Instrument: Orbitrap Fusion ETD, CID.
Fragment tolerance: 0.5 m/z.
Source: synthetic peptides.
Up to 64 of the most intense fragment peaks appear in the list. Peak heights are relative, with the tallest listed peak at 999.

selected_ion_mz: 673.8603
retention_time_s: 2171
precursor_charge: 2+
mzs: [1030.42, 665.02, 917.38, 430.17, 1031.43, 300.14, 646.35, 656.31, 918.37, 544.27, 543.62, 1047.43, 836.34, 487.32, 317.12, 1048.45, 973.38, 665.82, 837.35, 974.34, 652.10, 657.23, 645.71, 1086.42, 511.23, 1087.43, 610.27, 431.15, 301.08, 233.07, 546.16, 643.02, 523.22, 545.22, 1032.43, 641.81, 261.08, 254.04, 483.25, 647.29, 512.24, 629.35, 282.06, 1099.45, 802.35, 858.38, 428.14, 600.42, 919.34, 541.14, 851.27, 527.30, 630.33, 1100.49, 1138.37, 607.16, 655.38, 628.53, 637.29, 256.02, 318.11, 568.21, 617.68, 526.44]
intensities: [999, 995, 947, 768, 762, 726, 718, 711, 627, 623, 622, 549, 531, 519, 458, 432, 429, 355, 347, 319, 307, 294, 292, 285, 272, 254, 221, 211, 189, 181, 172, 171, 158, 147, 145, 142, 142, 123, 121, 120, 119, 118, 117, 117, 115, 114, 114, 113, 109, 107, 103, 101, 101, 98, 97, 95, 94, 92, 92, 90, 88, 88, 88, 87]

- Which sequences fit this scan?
  (ac)-MSIGPNFQLGLK, 99%

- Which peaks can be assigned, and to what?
  233.07 a2, 261.08 b2, 300.14 y3-NH3, 317.12 y3, 430.17 y4, 487.32 y9++, 543.62 y10++, 665.02 p-H2O++, 802.35 y7-NH3, 917.38 b8, 918.37 b8 13C, 973.38 y9, 974.34 y9 13C, 1030.42 b9, 1031.43 b9 13C, 1086.42 y10

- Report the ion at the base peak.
  The m/z 1030.42 peak is b9, meaning the first 9 residues (MSIGPNFQL), charge 1+.

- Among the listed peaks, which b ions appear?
  b2, b8 and b9.